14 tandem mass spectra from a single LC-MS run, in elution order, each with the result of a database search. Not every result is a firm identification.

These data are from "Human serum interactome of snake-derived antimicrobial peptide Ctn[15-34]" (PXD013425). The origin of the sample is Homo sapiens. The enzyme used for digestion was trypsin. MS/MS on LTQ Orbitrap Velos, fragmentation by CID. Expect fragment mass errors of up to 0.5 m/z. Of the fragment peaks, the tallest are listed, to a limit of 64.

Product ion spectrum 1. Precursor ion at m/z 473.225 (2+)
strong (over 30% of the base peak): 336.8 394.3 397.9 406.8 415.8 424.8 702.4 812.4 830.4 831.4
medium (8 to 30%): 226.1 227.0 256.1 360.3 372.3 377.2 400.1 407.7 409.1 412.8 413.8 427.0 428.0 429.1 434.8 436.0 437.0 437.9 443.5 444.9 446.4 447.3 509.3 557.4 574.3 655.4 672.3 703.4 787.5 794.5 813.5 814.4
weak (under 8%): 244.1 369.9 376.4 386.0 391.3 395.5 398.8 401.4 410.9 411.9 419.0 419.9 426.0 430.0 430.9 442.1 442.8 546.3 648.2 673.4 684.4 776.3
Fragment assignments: y2 (244.1) | y3 (372.3) | y4 (509.3) | y5 (672.3) | y5 2+ (336.8) | y6 (787.5) | y6 2+ (394.3) | y7 2+ (444.9) | b5 (574.3) | b6 (702.4) | b7 (830.4) | b7 2+ (415.8) | y2-H2O (226.1) | b3-H2O (256.1) | b6-H2O (684.4) | b7-H2O (812.4) | a5 (546.3) | y5 isotope (673.4) | b6 isotope (703.4) | b7 isotope (831.4)
Assignment: GTDYHKQP [almost certain, 99%]
Theoretical neutral mass: 944.4352 Da
From protein: Complement factor B (CFB, P00751)
Organism: Homo sapiens
Neutral mass: 944.435 Da

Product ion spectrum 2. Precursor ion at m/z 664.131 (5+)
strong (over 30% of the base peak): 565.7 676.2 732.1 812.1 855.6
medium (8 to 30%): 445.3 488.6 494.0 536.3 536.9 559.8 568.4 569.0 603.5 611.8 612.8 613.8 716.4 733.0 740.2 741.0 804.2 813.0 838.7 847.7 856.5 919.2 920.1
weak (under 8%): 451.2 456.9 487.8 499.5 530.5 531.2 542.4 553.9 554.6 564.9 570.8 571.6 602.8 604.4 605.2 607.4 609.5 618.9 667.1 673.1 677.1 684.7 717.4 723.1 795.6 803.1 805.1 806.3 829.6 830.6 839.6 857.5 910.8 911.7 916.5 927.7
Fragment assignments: y4 (488.6) | y5 (603.5) | y6 (716.4) | y7 (829.6) | y13 2+ (732.1) | y14 2+ (812.1) | y15 2+ (855.6) | b7 (838.7) | b12 2+ (676.2) | b13 2+ (740.2) | b14 2+ (804.2) | b15 2+ (847.7) | b15 3+ (565.7) | y5 isotope (604.4) | y6 isotope (717.4) | b7 isotope (839.6)
Assignment: KGHVLFRPTVSQQQSC[+57.0215]PTC[+57.0215]STSLLN[+0.9840]GHFK via the M+1 peak [less likely, 35%]; or KGHVLFRPTVSQ[+0.9840]QQSC[+57.0215]PTC[+57.0215]STSLLN[+0.9840]GHFK [less likely, 15%]; or KGHVLFRPTVSQQQ[+0.9840]SC[+57.0215]PTC[+57.0215]STSLLN[+0.9840]GHFK [less likely, 15%]; or KGHVLFRPTVSQQ[+0.9840]QSC[+57.0215]PTC[+57.0215]STSLLN[+0.9840]GHFK [less likely, 15%]
From protein: Inter-alpha-trypsin inhibitor heavy chain H1 (ITIH1, P19827)
Organism: Homo sapiens
Neutral mass: 3315.619 Da (M+1 peak)

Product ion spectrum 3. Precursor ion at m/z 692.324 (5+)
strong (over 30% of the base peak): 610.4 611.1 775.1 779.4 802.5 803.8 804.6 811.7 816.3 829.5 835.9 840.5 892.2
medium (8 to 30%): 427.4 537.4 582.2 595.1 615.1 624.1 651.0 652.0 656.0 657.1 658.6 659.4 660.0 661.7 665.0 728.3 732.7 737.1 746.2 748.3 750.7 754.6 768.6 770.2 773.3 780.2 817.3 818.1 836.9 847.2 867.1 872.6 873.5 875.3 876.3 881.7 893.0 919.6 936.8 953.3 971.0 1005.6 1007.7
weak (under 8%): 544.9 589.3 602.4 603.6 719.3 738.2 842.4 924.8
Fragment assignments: y4 (602.4) | y15 2+ (872.6) | y16 2+ (936.8) | y22 3+ (802.5) | b21 3+ (719.3) | y6-H2O (840.5)
Assignment: VPFDAATLHTSTAMAAQ[+0.9840]HGMDDDGTGQKQIWR [about even, 50%]; or VPFDAATLHTSTAMAAQHGMDDDGTGQKQIWR via the M+1 peak [less likely, 15%]; or VPFDAATLHTSTAMAAQHGMDDDGTGQ[+0.9840]KQIWR [less likely, 10%]; or VPFDAATLHTSTAMAAQHGMDDDGTGQKQ[+0.9840]IWR [less likely, 5%]
Neutral mass: 3456.584 Da

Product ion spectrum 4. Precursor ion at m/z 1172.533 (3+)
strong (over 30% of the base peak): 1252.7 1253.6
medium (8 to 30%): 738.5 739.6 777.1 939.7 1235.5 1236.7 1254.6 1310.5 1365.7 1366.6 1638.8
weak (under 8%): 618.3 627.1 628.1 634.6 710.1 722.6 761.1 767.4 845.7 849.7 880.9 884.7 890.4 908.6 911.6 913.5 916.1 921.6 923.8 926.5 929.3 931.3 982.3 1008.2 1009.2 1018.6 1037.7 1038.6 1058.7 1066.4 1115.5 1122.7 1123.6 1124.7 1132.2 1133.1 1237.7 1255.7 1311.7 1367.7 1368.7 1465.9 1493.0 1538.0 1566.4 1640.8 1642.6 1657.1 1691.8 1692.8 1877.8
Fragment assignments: y13 (1465.9) | y14 2+ (777.1) | y17 2+ (913.5) | b10 (1037.7) | b12 (1310.5) | b21 2+ (1132.2) | b30 2+ (1657.1) | y11-H2O (1235.5) | y11-NH3 (1236.7) | a8 (738.5) | b10 isotope (1038.6) | y11-NH3 isotope (1237.7)
Assignment: SAVQGPPERDLC[+57.0215]GC[+57.0215]YSVSSVLPGC[+57.0215]AEPWN[+0.9840]HGK [about even, 45%]; or SAVQ[+0.9840]GPPERDLC[+57.0215]GC[+57.0215]YSVSSVLPGC[+57.0215]AEPWNHGK [less likely, 25%]; or SAVQGPPERDLC[+57.0215]GC[+57.0215]YSVSSVLPGC[+57.0215]AEPWNHGK via the M+1 peak [less likely, 5%]
Neutral mass: 3514.577 Da

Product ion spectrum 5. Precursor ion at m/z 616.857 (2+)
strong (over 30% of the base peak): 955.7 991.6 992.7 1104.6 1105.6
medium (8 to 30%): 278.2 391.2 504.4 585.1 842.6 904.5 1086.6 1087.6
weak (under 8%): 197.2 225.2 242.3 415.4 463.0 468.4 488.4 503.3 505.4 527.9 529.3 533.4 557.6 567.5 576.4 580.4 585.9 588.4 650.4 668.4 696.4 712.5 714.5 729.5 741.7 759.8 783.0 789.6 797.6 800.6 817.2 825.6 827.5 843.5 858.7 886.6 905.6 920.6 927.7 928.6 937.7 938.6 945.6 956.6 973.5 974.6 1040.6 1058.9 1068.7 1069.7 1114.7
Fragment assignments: y2 (278.2) | y3 (391.2) | y4 (504.4) | y6 (789.6) | y7 (904.5) | y8 (991.6) | y9 (1104.6) | b2 (242.3) | b6 (729.5) | b7 (842.6) | b8 (955.7) | b9 (1086.6) | y7-H2O (886.6) | y8-H2O (973.5) | b2-NH3 (225.2) | b6-NH3 (712.5) | b7-NH3 (825.6) | b8-NH3 (938.6) | b9-H2O (1068.7) | b9-NH3 (1069.7) | a8 (927.7) | y4 isotope (505.4) | b7 isotope (843.5) | y7 isotope (905.6) | b8 isotope (956.6) | y8 isotope (992.7) | y9 isotope (1105.6)
Assignment: KLSS[+27.9949]WVLLMK [highly likely, 85%]
Theoretical neutral mass: 1231.6999 Da
From protein: Alpha-1-antitrypsin (SERPINA1, P01009)
Organism: Homo sapiens
Neutral mass: 1231.699 Da

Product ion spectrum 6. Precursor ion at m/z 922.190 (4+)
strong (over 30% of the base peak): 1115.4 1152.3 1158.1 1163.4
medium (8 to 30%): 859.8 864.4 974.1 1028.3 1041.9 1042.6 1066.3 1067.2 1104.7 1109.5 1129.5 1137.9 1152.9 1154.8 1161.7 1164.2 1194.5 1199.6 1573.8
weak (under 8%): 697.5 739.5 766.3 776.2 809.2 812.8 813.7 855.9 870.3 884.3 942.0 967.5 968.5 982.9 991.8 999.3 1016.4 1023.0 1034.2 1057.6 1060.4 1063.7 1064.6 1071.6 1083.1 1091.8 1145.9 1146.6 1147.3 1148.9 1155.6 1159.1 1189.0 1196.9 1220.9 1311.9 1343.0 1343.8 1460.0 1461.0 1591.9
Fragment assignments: y11 (1063.7) | y18 2+ (991.8) | y19 2+ (1041.9) | y20 2+ (1091.8) | y22 2+ (1199.6) | y29 3+ (1066.3) | y30 3+ (1115.4) | y31 3+ (1158.1) | b6 (766.3) | b30 3+ (1137.9) | y7-H2O (697.5) | b17 2+ or y27 3+ (974.1) | b19 2+ or b29 3+ (1104.7) | y31-H2O 3+ or y31-NH3 3+ (1152.3) | y11 isotope (1064.6)
Assignment: NVQFNYPHTSVTDVTQ[+0.9840]NNFHNYFGGSEIVVAGK via the M+1 peak [about even, 50%]; or NVQFNYPHTSVTDVTQNNFHN[+0.9840]YFGGSEIVVAGK via the M+1 peak [less likely, 20%]
Neutral mass: 3684.731 Da (M+1 peak)

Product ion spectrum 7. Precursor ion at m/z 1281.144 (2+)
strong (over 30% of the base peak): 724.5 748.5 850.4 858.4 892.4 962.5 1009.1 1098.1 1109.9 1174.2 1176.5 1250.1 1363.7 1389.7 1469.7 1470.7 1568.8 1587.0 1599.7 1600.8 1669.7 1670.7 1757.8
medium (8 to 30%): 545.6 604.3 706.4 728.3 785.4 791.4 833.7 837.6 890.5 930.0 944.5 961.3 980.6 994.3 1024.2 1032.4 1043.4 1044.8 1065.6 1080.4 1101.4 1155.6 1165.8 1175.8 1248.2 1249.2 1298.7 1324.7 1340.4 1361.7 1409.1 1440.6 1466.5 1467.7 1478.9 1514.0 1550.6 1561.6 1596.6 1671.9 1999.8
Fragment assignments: y6 (724.5) | y7 (837.6) | y11 (1298.7) | y13 (1469.7) | y14 (1568.8) | y15 (1669.7) | y18 2+ (1009.1) | y19 2+ (1065.6) | b8 (892.4) | b15 (1561.6) | y13 isotope (1470.7)
Assignment: TMQALPYSTVGNSNN[-17.0265]YLHLSVLR [about even, 50%]; or TMQALPYSTVGNSN[-17.0265]NYLHLSVLR [less likely, 15%]; or TMQALPYSTVGN[-17.0265]SNNYLHLSVLR [less likely, 5%]
Same sequence; the site is what is uncertain.
Neutral mass: 2560.273 Da

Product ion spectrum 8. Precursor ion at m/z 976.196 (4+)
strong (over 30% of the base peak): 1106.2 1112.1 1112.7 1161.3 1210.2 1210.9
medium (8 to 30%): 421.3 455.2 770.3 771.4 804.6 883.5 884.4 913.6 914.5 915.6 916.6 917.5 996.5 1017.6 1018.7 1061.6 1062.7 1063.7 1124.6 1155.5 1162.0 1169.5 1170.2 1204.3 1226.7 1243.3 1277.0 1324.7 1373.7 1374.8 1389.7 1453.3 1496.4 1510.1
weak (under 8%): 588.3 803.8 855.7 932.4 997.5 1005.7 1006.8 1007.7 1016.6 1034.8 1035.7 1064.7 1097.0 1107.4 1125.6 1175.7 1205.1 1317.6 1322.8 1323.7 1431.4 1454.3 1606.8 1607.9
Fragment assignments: y6 (770.3) | y7 (883.5) | y8 (996.5) | y9 (1124.6) | y11 (1324.7) | y23 2+ (1277.0) | y25 2+ (1373.7) | y26 2+ (1431.4) | y30 3+ (1112.1) | y31 3+ (1161.3) | y32 3+ (1210.2) | b3 (421.3) | b9 (1155.5) | b26 2+ (1453.3) | b27 2+ (1510.1) | b33 3+ (1243.3) | y30-H2O 3+ or y30-NH3 3+ (1106.2) | y6 isotope (771.4) | y7 isotope (884.4) | y8 isotope (997.5) | y9 isotope (1125.6)
Assignment: LC[+57.0215]FFPFVEN[+0.9840]GHSESSGQTHLEGDTVQIIC[+57.0215]NTGYR via the M+1 peak [about even, 60%]; or LC[+57.0215]FFPFVEN[+0.9840]GHSESSGQ[+0.9840]THLEGDTVQIIC[+57.0215]NTGYR [less likely, 30%]
Neutral mass: 3900.755 Da (M+1 peak)

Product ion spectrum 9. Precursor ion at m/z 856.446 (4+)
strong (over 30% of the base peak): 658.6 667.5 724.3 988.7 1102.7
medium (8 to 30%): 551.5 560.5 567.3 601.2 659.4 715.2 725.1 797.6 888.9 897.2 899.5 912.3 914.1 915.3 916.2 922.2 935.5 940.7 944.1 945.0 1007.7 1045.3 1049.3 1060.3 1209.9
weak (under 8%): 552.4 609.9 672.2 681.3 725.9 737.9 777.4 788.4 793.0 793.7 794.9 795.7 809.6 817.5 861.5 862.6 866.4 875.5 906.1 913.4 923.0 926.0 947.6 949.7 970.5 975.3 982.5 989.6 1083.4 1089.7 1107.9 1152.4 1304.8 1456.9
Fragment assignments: y8 (861.5) | y10 (1089.7) | y12 (1304.8) | y14 2+ (737.9) | y17 2+ (915.3) | y18 2+ (988.7) | y19 2+ (1045.3) | y20 2+ (1102.7) | y21 2+ (1152.4) | y22 2+ (1209.9) | b12 2+ (724.3) | b14 2+ (862.6) | b18 2+ (1060.3) | y14-H2O (1456.9)
Assignment: Q[+0.9840]LVHHFEIDVDIFEPQGISKLDAQASFLPK [about even, 50%]; or QLVHHFEIDVDIFEPQ[+0.9840]GISKLDAQASFLPK [less likely, 15%]; or QLVHHFEIDVDIFEPQGISKLDAQASFLPK via the M+1 peak [less likely, 5%]
Neutral mass: 3421.755 Da

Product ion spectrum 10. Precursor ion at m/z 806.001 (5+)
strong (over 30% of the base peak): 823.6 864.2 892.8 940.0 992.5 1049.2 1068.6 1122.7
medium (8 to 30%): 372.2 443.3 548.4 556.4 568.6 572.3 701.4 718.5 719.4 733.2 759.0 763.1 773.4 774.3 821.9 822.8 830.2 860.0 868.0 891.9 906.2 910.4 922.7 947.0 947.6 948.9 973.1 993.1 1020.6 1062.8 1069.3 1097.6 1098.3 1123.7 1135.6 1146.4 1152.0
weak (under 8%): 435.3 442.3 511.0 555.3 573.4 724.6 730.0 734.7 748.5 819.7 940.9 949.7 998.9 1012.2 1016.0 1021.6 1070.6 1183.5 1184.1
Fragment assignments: y3 (435.3) | y4 (572.3) | y5 (701.4) | y8 (1020.6) | y8 2+ (511.0) | y9 (1135.6) | y9 2+ (568.6) | y13 2+ (773.4) | y19 3+ (763.1) | y21 3+ (830.2) | y22 3+ (868.0) | y23 3+ (906.2) | y24 3+ (940.0) | y25 3+ (973.1) | y27 3+ (1049.2) | y28 3+ (1068.6) | b7 (823.6) | b23 3+ (860.0) | b3-NH3 (372.2) | b4-H2O (442.3) | b4-NH3 (443.3) | b19-H2O 2+ (1070.6) | b31 3+ or y30 3+ (1152.0) | y8 isotope (1021.6)
Assignment: QLFALYSGNDVTDISDDRFPKPPEIAN[+0.9840]GYVEHLFR via the M+1 peak [highly likely, 85%]
Theoretical neutral mass: 4023.9643 Da
From protein: Haptoglobin-related protein (HPR, P00739)
Organism: Homo sapiens
Neutral mass: 4024.969 Da (M+1 peak)

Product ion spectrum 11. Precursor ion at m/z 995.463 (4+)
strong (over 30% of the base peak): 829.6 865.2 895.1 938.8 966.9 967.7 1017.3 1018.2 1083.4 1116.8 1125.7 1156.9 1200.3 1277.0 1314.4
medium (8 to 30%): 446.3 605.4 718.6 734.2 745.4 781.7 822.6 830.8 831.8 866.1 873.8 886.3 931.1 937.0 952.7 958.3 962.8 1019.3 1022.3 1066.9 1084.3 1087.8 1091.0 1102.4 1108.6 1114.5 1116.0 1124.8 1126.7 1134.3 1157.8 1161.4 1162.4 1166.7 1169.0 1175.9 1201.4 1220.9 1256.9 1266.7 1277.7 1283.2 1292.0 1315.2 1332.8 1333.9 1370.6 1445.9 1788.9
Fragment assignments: y4 (446.3) | y7 (745.4) | y10 (1114.5) | y13 (1445.9) | y15 2+ (829.6) | y16 2+ (865.2) | y17 2+ (938.8) | y18 2+ (966.9) | y19 2+ (1017.3) | y20 2+ (1083.4) | y21 2+ (1156.9) | y22 2+ (1200.3) | y23 2+ (1256.9) | y24 2+ (1314.4) | y25 2+ (1370.6) | b13 2+ (734.2) | b20 2+ (1125.7) | b21 2+ (1161.4)
Assignment: YRGDQDATMSILDISM[+15.9949]MTGFAPDTDDLKQLAN[+0.9840]GVDR via the M+1 peak [highly likely, 85%]
Theoretical neutral mass: 3976.8129 Da
From protein: Complement C3 (C3, P01024)
Organism: Homo sapiens
Neutral mass: 3977.823 Da (M+1 peak)

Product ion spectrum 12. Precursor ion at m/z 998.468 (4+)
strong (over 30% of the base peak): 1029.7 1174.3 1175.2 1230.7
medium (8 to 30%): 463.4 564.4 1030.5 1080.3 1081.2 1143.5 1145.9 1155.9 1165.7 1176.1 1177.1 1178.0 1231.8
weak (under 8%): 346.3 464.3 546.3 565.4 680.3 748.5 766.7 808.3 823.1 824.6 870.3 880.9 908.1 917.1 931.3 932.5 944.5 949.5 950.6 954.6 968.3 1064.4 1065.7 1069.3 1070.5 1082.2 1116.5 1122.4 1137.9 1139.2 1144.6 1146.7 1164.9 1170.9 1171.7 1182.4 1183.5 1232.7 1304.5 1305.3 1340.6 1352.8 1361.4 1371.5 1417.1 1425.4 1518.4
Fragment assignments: y7 (949.5) | y8 (1064.4) | y10 (1340.6) | y13 2+ (824.6) | y14 2+ (880.9) | y17 2+ (1029.7) | y18 2+ (1080.3) | y19 2+ (1145.9) | y20 2+ (1174.3) | y21 2+ (1230.7) | y23 2+ (1361.4) | y24 2+ (1425.4) | y26 2+ (1518.4) | y30 3+ (1143.5) | y31 3+ (1177.1) | b4 (463.4) | b5 (564.4) | b7 (748.5) | b15 2+ (823.1) | b17 2+ (917.1) | y7-NH3 (932.5) | b3-H2O (346.3) | b5-H2O (546.3) | b4 isotope (464.3) | b5 isotope (565.4)
Assignment: HLIVTPSGC[+47.9847]GEQNM[+15.9949]IGMTPTVIAVHYLDETEQWEK [more likely than not, 80%]
Neutral mass: 3989.843 Da

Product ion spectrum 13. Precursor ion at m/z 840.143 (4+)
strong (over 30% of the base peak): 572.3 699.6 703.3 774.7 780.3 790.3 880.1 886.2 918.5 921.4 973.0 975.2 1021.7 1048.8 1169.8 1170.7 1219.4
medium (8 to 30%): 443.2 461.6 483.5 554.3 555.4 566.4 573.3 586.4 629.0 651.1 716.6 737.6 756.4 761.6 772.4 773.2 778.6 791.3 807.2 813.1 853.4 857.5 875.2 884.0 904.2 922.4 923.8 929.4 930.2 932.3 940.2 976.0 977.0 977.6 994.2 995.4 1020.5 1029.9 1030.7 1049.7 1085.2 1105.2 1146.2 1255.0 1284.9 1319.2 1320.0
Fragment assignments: y4 (443.2) | y5 (572.3) | y6 (703.3) | y7 (790.3) | y8 (921.4) | y9 (1020.5) | b13 2+ (737.6) | b17 2+ (975.2) | b18 2+ (1048.8) | b18 3+ (699.6) | b19 2+ (1105.2) | b20 2+ (1169.8) | b20 3+ (780.3) | b21 2+ (1219.4) | b22 2+ (1284.9) | b23 3+ (886.2) | y7-H2O (772.4) | y7-NH3 (773.2) | b5-NH3 or y5-H2O (554.3) | y7 isotope (791.3) | y8 isotope (922.4)
Assignment: GRFPLYNLGFGHNVDFNFLEVMSMEN[-17.0265]NGR [less likely, 20%]; or GRFPLYNLGFGHNVDFNFLEVMSMENN[-17.0265]GR [less likely, 20%]
Same sequence; the site is what is uncertain.
Neutral mass: 3356.543 Da

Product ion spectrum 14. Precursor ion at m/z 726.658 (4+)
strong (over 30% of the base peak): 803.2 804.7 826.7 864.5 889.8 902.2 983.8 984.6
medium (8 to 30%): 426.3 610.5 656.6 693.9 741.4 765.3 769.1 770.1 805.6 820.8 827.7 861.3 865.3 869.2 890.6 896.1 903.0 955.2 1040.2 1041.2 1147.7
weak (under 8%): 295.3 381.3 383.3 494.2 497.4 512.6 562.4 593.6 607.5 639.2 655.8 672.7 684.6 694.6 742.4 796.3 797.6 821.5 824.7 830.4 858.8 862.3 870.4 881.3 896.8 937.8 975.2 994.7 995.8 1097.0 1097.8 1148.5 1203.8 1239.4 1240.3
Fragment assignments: y6 (741.4) | y7 (869.2) | y12 2+ (769.1) | y13 2+ (804.7) | y14 2+ (861.3) | y15 2+ (889.8) | y16 2+ (955.2) | y17 2+ (983.8) | y18 2+ (1040.2) | y18 3+ (693.9) | y20 3+ (765.3) | y21 2+ (1203.8) | y21 3+ (803.2) | y22 2+ (1239.4) | y22 3+ (826.7) | y23 3+ (864.5) | y24 3+ (902.2) | b4 (426.3) | b5 (497.4) | b6 (610.5) | b8 (824.7) | b9 (937.8) | b10 (994.7) | b3-H2O (295.3) | y6 isotope (742.4)
Assignment: AKLIALTLLGMGLALFRNHQSSYQTR via the M+1 peak [less likely, 25%]; or AKLIALTLLGMGLALFRNHQ[+0.9840]SSYQTR [less likely, 25%]; or AKLIALTLLGMGLALFRN[+0.9840]HQSSYQTR [less likely, 20%]; or AKLIALTLLGMGLALFRNHQSSYQ[+0.9840]TR [less likely, 15%]
From protein: Serum paraoxonase/arylesterase 1 (PON1, P27169)
Organism: Homo sapiens
Neutral mass: 2902.603 Da (M+1 peak)